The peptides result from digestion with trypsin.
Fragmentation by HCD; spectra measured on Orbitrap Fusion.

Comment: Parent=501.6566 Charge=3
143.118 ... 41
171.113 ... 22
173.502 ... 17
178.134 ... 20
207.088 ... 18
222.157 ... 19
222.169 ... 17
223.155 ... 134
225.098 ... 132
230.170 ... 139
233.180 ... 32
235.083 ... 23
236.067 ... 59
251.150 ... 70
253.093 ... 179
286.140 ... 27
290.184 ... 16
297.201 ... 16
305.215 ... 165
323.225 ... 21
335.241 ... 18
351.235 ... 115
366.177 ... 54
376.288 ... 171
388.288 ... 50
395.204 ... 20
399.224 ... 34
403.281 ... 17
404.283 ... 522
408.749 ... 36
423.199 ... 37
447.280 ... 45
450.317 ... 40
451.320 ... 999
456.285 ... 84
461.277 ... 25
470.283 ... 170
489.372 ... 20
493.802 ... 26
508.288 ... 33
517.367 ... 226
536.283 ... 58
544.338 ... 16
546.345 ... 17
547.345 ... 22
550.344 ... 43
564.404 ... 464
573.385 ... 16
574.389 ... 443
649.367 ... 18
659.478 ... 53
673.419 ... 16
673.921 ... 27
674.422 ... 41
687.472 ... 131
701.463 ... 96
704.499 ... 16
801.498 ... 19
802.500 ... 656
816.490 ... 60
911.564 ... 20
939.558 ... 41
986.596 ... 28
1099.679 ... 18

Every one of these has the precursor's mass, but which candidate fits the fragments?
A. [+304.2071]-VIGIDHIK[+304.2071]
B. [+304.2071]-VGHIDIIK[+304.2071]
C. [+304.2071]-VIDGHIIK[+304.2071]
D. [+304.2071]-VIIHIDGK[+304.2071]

It is A, [+304.2071]-VIGIDHIK[+304.2071].

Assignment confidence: almost certain
Marked peaks: 451.320 is y1; 802.500 is b5; 404.283 is b1; 564.404 is y2; 574.389 is b3; 517.367 is b2; 253.093 is int DH; 376.288 is a1; 470.283 is b6++; 305.215 is whole tag; 223.155 is int HI-CO; 225.098 is int DH-CO; 687.472 is b4; 351.235 is y3++; 701.463 is y3; 456.285 is y5-H2O++; 251.150 is int HI; 816.490 is y4; 366.177 is int IDH; 659.478 is a4; 550.344 is y7++; 939.558 is b6; 143.118 is int IG-CO; 423.199 is int GIDH; 408.749 is y4++; 399.224 is int IGID; 986.596 is y6; 286.140 is int GID; 493.802 is y6++; 461.277 is b6-H2O++; 171.113 is int IG; 911.564 is y5-H2O; 489.372 is a2; 1099.679 is y7